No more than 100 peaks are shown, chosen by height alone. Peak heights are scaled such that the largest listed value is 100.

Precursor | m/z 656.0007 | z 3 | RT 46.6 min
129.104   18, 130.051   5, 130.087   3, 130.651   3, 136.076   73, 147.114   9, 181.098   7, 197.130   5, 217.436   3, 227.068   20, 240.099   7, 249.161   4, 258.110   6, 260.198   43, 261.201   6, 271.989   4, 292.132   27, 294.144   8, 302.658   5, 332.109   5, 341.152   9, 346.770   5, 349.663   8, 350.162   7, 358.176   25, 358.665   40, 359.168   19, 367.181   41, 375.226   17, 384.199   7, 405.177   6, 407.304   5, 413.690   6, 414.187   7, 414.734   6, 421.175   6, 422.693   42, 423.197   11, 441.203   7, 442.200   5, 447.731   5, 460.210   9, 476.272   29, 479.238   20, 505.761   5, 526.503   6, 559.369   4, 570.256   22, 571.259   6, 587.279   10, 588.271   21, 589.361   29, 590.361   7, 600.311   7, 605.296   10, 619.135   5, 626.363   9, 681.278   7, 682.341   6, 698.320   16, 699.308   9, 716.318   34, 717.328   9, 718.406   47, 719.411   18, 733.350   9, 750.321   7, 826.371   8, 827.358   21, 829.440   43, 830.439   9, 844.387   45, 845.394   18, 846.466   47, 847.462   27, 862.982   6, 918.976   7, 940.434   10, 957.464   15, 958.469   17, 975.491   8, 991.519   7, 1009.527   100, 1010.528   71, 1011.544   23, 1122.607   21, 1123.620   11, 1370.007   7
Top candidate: DQ[+0.9840]SKQQQIYQELTDLK
Chance of being right: 0.80
Close rivals: DQSKQ[+0.9840]QQIYQELTDLK 0.10; DQSKQQ[+0.9840]QIYQELTDLK 0.05
Same sequence; the site is what is uncertain.
Taxon: Homo sapiens; Measured neutral mass: 1964.980 Da
Labelled peaks for the leading candidate:
1009.527  y_8
136.076  imm(Y)
1010.528  y_8 13C
718.406  y_6
846.466  y_7
844.387  b_7
260.198  y_2
829.440  y_7-17
422.693  b_7^2
358.665  b_6^2
716.318  b_6
476.272  y_4
589.361  y_5
292.132  internal-YQ
847.462  y_7 13C
570.256  b_5-18
827.358  b_7-17
1122.607  y_9
588.271  b_5
479.238  b_8^2
227.068  b_2-18
359.168  b_6^2 13C
129.104  y_1-18
845.394  b_7 13C
719.411  y_6 13C
375.226  y_3
958.469  b_8 13C
698.320  b_6-18
957.464  b_8
1123.620  y_9 13C
423.197  b_7^2 13C
940.434  b_8-17
699.308  b_6-17
460.210  b_4
830.439  y_7-17 13C
147.114  y_1
349.663  b_6-18^2
826.371  b_7-18
240.099  internal-QE-18
590.361  y_5 13C
350.162  b_6-18^2 13C
991.519  y_8-18
414.187  b_7-17^2
414.734  y_7-18^2
413.690  b_7-18^2
261.201  y_2 13C
571.259  b_5-18 13C
421.175  internal-YQE
258.110  internal-QE
442.200  b_4-18
332.109  b_3
130.087  y_1-17

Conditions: The biological material was derived from Homo sapiens. MS/MS fragmentation: HCD.